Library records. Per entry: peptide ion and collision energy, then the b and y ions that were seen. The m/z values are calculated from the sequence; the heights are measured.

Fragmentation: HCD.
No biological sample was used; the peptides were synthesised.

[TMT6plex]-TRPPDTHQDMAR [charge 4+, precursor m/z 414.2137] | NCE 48
398.729 ; intensité 100 b5 2+
175.119 ; intensité 81 y1
377.197 ; intensité 61 y3
246.156 ; intensité 36 y2
492.223 ; intensité 21 y4
331.218 ; intensité 16 b1
292.690 ; intensité 13 b3 2+
244.163 ; intensité 12 b2 2+
620.282 ; intensité 12 y5
487.319 ; intensité 8 b2
639.325 ; intensité 8 b9 2+
796.451 ; intensité 7 b5
341.216 ; intensité 6 b4 2+
449.253 ; intensité 6 b6 2+
379.174 ; intensité 3 y6 2+
517.783 ; intensité 3 b7 2+
681.424 ; intensité 1 b4

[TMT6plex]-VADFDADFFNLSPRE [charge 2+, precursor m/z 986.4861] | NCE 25
515.303 ; intensité 100 b3
963.462 ; intensité 66 b7
777.398 ; intensité 59 b5
1009.510 ; intensité 59 y8
329.239 ; intensité 42 b1
1195.574 ; intensité 26 y10
400.276 ; intensité 19 b2
401.214 ; intensité 18 y3
488.246 ; intensité 17 y4
912.960 ; intensité 16 b14 2+
1457.670 ; intensité 10 y12
662.371 ; intensité 7 b4
862.442 ; intensité 7 y7
601.330 ; intensité 6 y5
715.373 ; intensité 5 y6
848.435 ; intensité 5 b6
1110.531 ; intensité 3 b8
1124.537 ; intensité 3 y9
1310.601 ; intensité 3 y11
1643.734 ; intensité 3 y14
1257.599 ; intensité 2 b9
1371.642 ; intensité 2 b10
1484.726 ; intensité 2 b11
1572.697 ; intensité 2 y13

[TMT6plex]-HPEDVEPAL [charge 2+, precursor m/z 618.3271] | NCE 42
367.229 ; intensité 100 b1
354.679 ; intensité 76 b4 2+
708.351 ; intensité 63 b4
300.192 ; intensité 33 y3
203.139 ; intensité 15 y2
807.420 ; intensité 12 b5
936.462 ; intensité 11 b6
593.324 ; intensité 8 b3
404.214 ; intensité 6 b5 2+
132.102 ; intensité 5 y1
468.735 ; intensité 3 b6 2+
464.282 ; intensité 1 b2

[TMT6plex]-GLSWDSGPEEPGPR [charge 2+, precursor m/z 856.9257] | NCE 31
426.246 ; intensité 100 y4
788.414 ; intensité 67 b5
925.437 ; intensité 67 y9
1287.605 ; intensité 53 b10
555.289 ; intensité 20 y5
1158.563 ; intensité 20 b9
400.276 ; intensité 13 b2
487.308 ; intensité 13 b3
932.468 ; intensité 13 b7
1313.576 ; intensité 13 y12
287.192 ; intensité 7 b1
673.387 ; intensité 7 b4
838.405 ; intensité 7 y8
875.446 ; intensité 7 b6
1040.464 ; intensité 7 y10
1226.544 ; intensité 7 y11

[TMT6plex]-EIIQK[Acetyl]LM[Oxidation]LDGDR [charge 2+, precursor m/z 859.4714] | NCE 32
347.167 ; intensité 100 y3
359.213 ; intensité 44 b1
175.119 ; intensité 41 y1
472.297 ; intensité 37 b2
883.545 ; intensité 25 b5
585.381 ; intensité 23 b3
713.440 ; intensité 20 b4
996.629 ; intensité 17 b6
575.278 ; intensité 6 y5
462.194 ; intensité 5 y4
1371.776 ; intensité 5 b9
498.818 ; intensité 3 b6 2+
772.416 ; intensité 3 b11 2+
835.398 ; intensité 3 y7
1143.665 ; intensité 3 b7
1246.646 ; intensité 3 y10
1005.503 ; intensité 2 y8
1133.562 ; intensité 2 y9
1359.730 ; intensité 2 y11
290.146 ; intensité 1 y2
722.314 ; intensité 1 y6
1256.749 ; intensité 1 b8

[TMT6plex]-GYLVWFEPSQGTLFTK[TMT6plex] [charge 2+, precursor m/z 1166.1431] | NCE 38
563.339 ; intensité 100 b3
662.407 ; intensité 90 b4
450.255 ; intensité 63 b2
376.276 ; intensité 31 y1
477.323 ; intensité 31 y2
624.392 ; intensité 29 y3
848.487 ; intensité 29 b5
1207.688 ; intensité 29 y9
287.192 ; intensité 19 b1
1124.598 ; intensité 19 b7
995.555 ; intensité 15 b6
895.545 ; intensité 13 y6
737.476 ; intensité 11 y4
838.524 ; intensité 6 y5
1336.731 ; intensité 5 y10
1483.799 ; intensité 4 y11
1023.604 ; intensité 3 y7
1110.636 ; intensité 3 y8
1669.879 ; intensité 3 y12
604.348 ; intensité 1 y9 2+

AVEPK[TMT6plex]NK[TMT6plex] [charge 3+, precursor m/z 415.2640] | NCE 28
472.818 ; intensité 100 y4 2+
537.340 ; intensité 35 y5 2+
171.113 ; intensité 19 b2
424.292 ; intensité 10 y3 2+
376.276 ; intensité 9 y1
490.319 ; intensité 8 y2
300.155 ; intensité 2 b3
586.874 ; intensité 1 y6 2+

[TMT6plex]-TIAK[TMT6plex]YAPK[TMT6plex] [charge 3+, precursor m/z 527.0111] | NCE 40
473.328 ; intensité 100 y2
376.276 ; intensité 37 y1
331.218 ; intensité 31 b1
544.366 ; intensité 29 y3
553.852 ; intensité 29 b6 2+
518.334 ; intensité 25 b5 2+
436.802 ; intensité 23 b4 2+
707.429 ; intensité 22 y4
624.908 ; intensité 21 y7 2+
444.302 ; intensité 20 b2
532.847 ; intensité 19 y5 2+
515.339 ; intensité 18 b3
568.366 ; intensité 18 y6 2+
1035.660 ; intensité 9 b5
872.597 ; intensité 8 b4
1106.697 ; intensité 5 b6
602.379 ; intensité 3 b7 2+
1135.724 ; intensité 3 y6

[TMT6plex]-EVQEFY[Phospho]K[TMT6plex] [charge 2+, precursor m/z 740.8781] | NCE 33
359.213 ; intensité 100 b1
458.281 ; intensité 64 b2
715.382 ; intensité 56 b4
586.340 ; intensité 55 b3
766.374 ; intensité 47 y3
1122.543 ; intensité 34 y6
376.276 ; intensité 29 y1
619.305 ; intensité 24 y2
862.451 ; intensité 20 b5
895.416 ; intensité 10 y4
1105.480 ; intensité 8 b6
1023.475 ; intensité 7 y5
561.775 ; intensité 3 y6 2+

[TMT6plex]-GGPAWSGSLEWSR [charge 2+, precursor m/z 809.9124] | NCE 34
1171.594 ; intensité 100 b10
175.119 ; intensité 80 y1
448.230 ; intensité 80 y3
344.213 ; intensité 60 b2
512.303 ; intensité 60 b4
698.382 ; intensité 60 b5
921.442 ; intensité 60 y8
287.192 ; intensité 40 b1
834.410 ; intensité 40 y7
929.468 ; intensité 40 b8
1042.552 ; intensité 40 b9
1107.522 ; intensité 40 y9
1275.612 ; intensité 40 y11
1332.633 ; intensité 40 y12
785.414 ; intensité 20 b6

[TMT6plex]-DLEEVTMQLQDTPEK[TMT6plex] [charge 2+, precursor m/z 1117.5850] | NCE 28
703.419 ; intensité 100 y4
602.371 ; intensité 72 y3
815.435 ; intensité 55 b5
1531.751 ; intensité 54 b11
1175.582 ; intensité 32 b8
916.482 ; intensité 30 b6
1419.735 ; intensité 30 y10
946.504 ; intensité 26 y6
716.366 ; intensité 25 b4
376.276 ; intensité 23 y1
1059.588 ; intensité 23 y7
1318.687 ; intensité 22 y9
1288.666 ; intensité 20 b9
587.324 ; intensité 18 b3
1047.523 ; intensité 18 b7
345.197 ; intensité 17 b1
1632.799 ; intensité 17 b12
1187.647 ; intensité 16 y8
818.446 ; intensité 15 y5
1416.724 ; intensité 13 b10
945.490 ; intensité 10 y14 2+